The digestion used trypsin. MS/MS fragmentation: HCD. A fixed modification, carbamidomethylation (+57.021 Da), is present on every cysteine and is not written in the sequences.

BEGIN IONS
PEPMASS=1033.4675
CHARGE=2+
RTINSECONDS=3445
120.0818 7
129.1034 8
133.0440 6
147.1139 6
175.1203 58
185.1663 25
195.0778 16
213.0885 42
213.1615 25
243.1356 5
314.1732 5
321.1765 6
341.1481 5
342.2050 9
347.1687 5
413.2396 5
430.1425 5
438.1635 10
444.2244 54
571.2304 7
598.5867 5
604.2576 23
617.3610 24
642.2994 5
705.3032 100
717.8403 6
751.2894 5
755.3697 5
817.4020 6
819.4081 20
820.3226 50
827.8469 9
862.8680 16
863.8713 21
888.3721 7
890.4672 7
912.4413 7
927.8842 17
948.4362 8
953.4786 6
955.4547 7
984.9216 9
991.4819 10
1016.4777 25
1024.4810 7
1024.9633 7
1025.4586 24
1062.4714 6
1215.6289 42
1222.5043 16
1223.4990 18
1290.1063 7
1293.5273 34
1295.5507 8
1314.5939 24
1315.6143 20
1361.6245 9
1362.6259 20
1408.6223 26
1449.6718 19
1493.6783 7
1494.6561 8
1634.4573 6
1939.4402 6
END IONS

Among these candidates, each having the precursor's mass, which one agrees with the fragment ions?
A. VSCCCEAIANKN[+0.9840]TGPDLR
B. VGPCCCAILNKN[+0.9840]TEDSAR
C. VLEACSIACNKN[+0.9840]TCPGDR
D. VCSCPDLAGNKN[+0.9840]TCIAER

VLEACSIACNKN[+0.9840]TCPGDR, option C. b and y ions with a match: 2 for A, 1 for B, 15 for C and 1 for D.

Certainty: 99%
Fragment annotation: y1 at 175.1203; y3 at 347.1687; y4 at 444.2244; y5 at 604.2576; y6 at 705.3032; y7 at 820.3226; y8 at 948.4362; y9 at 1062.4714; y10 at 1222.5043; y11 at 1293.5273; y15^2 at 862.8680; b2 at 213.1615; b3 at 342.2050; b4 at 413.2396; b12 at 1361.6245; b6-H2O at 642.2994; a2 at 185.1663; parent-NH3^2 at 1024.9633; int(LE) at 243.1356; int(LEA) at 314.1732; int(CPGD) at 430.1425; imm C(cam) at 133.0440; y10 isotope at 1223.4990